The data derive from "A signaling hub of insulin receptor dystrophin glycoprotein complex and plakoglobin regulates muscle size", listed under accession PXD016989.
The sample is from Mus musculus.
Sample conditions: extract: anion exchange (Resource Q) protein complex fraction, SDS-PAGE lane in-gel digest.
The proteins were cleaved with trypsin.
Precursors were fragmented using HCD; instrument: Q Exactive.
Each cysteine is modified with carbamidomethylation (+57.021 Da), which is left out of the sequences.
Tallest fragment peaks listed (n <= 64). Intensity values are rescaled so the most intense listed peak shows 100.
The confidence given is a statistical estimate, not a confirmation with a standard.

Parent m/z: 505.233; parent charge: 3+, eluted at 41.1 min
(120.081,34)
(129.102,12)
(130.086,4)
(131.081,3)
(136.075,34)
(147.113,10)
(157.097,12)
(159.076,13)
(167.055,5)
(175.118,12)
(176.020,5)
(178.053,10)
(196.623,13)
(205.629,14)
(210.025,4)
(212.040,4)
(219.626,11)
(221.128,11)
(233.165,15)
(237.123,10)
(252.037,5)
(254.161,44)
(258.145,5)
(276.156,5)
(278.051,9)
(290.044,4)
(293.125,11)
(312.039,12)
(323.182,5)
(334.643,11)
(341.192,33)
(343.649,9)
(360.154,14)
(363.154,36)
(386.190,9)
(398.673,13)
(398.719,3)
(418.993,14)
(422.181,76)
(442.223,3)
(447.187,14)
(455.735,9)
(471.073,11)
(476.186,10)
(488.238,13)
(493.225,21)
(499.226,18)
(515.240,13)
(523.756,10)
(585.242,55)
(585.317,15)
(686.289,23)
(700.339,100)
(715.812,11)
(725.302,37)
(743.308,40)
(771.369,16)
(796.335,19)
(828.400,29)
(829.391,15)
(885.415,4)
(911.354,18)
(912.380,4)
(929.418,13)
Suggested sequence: RPSPFDAGTYSCR
Estimated confidence: almost certain
Mods: only the fixed ones
Elemental formula: C64H96N20O21S
Intensity explained: 70%
Protein: Myosin-binding protein C, fast-type (Mybpc2, Q5XKE0)
Residues: 1104-1116
Order not fixed by the main ion series: R1-P2, S11-C12
Fragment assignments: y1 at 175.118 | y3 at 422.181 | y4 at 585.242 | y4++ at 293.125 | y5 at 686.289 | y5++ at 343.649 | y6 at 743.308 | b2 at 254.161 | b3 at 341.192 | b4++ at 219.626 | b5 at 585.317 | b6 at 700.339 | b7 at 771.369 | b7++ at 386.190 | b8 at 828.400 | y5-H2O++ at 334.643 | y6-H2O at 725.302 | y6-H2O++ at 363.154 | y7-H2O at 796.335 | y7-H2O++ at 398.673 | y8-H2O at 911.354 | b3-H2O at 323.182 | precursor-H2O+++ at 499.226 | internal-GT-CO at 131.081 | internal-GT at 159.076 | internal-PFD at 360.154 | internal-SPFD at 447.187 | imm. F at 120.081 | imm. Y at 136.075